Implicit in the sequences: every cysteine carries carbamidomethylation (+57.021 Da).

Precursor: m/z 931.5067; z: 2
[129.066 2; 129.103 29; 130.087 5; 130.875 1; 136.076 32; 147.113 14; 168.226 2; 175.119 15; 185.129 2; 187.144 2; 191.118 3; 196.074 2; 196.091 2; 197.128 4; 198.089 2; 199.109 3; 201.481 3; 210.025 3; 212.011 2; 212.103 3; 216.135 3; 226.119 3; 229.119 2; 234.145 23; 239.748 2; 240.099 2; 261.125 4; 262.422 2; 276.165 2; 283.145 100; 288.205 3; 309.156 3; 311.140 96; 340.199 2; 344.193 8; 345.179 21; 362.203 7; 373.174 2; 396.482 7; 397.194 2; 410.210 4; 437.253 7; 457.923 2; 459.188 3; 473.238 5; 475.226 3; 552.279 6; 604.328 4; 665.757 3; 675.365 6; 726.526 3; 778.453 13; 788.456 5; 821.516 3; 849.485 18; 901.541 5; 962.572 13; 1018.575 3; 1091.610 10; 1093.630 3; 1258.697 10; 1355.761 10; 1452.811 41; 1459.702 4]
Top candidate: YFVPPNKDLLALEQSK (99%)
Mass error: +0.2 ppm
Share of listed intensity explained: 75%
Protein match: Pyruvate dehydrogenase phosphatase regulatory subunit, mitochondrial (Pdpr, Q7TSQ8)
Position in protein: 483-498
Taxon: Mus musculus
Observed mass: 1860.999 Da
Order taken from the database: Y1-F2, P5-D8, L12-E13
Peak assignments:
| m/z | ion |
|---|---|
| 129.10 | y1-H2O |
| 130.09 | y1-NH3 |
| 136.08 | Imm-Y |
| 147.11 | y1 |
| 185.13 | internal LA |
| 197.13 | internal VP |
| 212.10 | internal PN |
| 216.14 | y2-H2O |
| 229.12 | internal DL |
| 234.15 | y2 |
| 283.15 | a2 |
| 309.16 | internal PPN |
| 311.14 | b2 |
| 340.20 | internal PNK |
| 344.19 | y3-H2O |
| 345.18 | y3-NH3 |
| 362.20 | y3 |
| 410.21 | b3 |
| 437.25 | internal PPNK |
| 473.24 | y4-H2O |
| 552.28 | internal PPNKD |
| 604.33 | y5 |
| 675.37 | y6 |
| 788.46 | y7 |
| 901.54 | y8 |
| 1258.70 | b11 |
| 1355.76 | y12 |
| 1452.81 | y13 |

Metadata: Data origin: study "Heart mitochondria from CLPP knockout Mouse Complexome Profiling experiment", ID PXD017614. Species sampled: Mus musculus. The sample: material: heart mitochondria; extract: digitonin, BN-PAGE gel slices. Digestion was done with trypsin. Instrument for these spectra: Q Exactive. Fragments with a clear isotope pattern were recalculated as singly charged ions.